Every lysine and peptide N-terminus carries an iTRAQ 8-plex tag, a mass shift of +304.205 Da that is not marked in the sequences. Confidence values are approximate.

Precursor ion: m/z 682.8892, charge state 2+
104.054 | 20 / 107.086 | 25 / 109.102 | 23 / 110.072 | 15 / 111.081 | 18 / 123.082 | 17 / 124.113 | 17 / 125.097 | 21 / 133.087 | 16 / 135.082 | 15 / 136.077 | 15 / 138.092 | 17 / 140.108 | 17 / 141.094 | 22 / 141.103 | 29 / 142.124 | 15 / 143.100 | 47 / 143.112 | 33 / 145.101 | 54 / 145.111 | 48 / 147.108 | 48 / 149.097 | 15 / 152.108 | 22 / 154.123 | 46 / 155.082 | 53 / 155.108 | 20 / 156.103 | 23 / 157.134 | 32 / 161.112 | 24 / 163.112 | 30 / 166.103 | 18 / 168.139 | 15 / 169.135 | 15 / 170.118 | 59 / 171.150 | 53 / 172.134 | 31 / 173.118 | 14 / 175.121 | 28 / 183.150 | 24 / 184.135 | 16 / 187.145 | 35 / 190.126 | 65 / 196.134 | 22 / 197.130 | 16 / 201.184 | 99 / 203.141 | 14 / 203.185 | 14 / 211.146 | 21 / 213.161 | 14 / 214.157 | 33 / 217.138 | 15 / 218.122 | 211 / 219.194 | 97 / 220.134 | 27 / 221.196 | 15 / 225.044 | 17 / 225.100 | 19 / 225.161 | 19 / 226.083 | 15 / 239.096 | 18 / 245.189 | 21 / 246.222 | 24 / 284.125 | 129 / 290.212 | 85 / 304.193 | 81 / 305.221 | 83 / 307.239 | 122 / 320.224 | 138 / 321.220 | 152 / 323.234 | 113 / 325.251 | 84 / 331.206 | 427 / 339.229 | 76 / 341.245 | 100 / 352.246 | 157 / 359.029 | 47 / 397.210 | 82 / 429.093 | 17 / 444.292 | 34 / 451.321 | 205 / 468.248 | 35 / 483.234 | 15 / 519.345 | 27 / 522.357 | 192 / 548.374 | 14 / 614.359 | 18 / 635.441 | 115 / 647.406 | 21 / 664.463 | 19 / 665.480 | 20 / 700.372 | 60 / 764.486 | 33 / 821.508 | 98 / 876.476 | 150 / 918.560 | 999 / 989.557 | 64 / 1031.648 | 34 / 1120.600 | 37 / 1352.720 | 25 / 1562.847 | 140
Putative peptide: TIQNDIMLL (50%)
Precursor neutral mass: 1363.764 Da
Interpreted peaks: b5+ at 876.476, b6+ at 989.557, y6-H2O+ at 700.372, b7+ at 1120.600, b2+ at 519.345, y2+ at 245.189, b3+ at 647.406, M immonium at 104.054

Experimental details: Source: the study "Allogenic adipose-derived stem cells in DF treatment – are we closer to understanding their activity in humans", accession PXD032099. Derived from Homo sapiens. Conditions of this sample: material: wound scraping; clinical group: neuropathic diabetic foot ulcer. Digestion enzyme: trypsin. Which instrument? Q Exactive. Fragments with a clear isotope pattern were recalculated as singly charged ions.